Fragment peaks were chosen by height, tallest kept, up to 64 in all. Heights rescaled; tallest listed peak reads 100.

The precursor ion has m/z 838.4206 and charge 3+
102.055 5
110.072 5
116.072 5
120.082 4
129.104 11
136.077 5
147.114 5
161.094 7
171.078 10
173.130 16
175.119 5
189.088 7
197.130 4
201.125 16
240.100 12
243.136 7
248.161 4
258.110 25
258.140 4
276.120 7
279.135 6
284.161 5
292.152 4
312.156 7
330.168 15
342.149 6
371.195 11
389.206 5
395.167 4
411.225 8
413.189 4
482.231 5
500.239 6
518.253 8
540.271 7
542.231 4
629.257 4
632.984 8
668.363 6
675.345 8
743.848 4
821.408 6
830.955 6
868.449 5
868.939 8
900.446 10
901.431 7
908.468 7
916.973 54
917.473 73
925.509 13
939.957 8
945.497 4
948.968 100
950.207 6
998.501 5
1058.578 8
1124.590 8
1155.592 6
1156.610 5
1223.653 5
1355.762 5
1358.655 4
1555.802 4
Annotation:
* 147.11 = y1 +K
* 248.16 = y2 +T
* 411.23 = y3 +Y
* 540.27 = y4 +E
* 668.36 = y5 +K
* 925.51 = y8 +GSL
* 1155.59 = y10 +TE
* 1555.80 = y14
* 900.45 = y16^2 +PM(ox)
* 948.97 = y17^2 +P
* 998.50 = y18^2 +V
* 189.09 = b2 +ST
* 276.12 = b3 +S
* 389.21 = b4 +I
* 518.25 = b5 +E
* 1358.66 = b13
* 129.10 = y1-18
* 116.07 = y2-17^2
* 908.47 = y8-17
* 868.45 = y16-64^2
* 916.97 = y17-64^2
* 939.96 = y17-18^2
* 171.08 = b2-18
* 258.11 = b3-18
* 371.20 = b4-18
* 500.24 = b5-18
* 161.09 = a2
* 173.13 = SI-28 internal
* 197.13 = VP internal
* 201.13 = SI internal
* 243.14 = IE internal
* 312.16 = SIE-18 internal
* 330.17 = SIE internal
* 342.15 = PPM(ox) internal
* 413.19 = PPM(ox)A internal
* 542.23 = PPM(ox)AE internal
* 102.06 = imm(E)
* 136.08 = imm(Y)
* 917.47 = y17-64^2 13C
Best match: STSIEVPPM(ox)AESLTEGSLKEYTK
Confidence in the match: 99%
Next best: n/a
Modifications: oxidation on M9
Molecular formula: C108H177N25O41S
Theoretical neutral mass: 2512.2255 Da
Protein's organism: Saccharomyces cerevisiae

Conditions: Derived from Saccharomyces cerevisiae. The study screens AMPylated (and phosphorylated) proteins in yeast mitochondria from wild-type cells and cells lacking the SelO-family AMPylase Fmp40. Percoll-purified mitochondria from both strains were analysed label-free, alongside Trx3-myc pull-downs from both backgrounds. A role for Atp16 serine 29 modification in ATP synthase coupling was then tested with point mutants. The sample: material: mitochondria; genotype: wild type; method: Orbitrap Exploris 480, DDA positive mode. Proteolytic enzyme: trypsin. The experiment used HCD for fragmentation.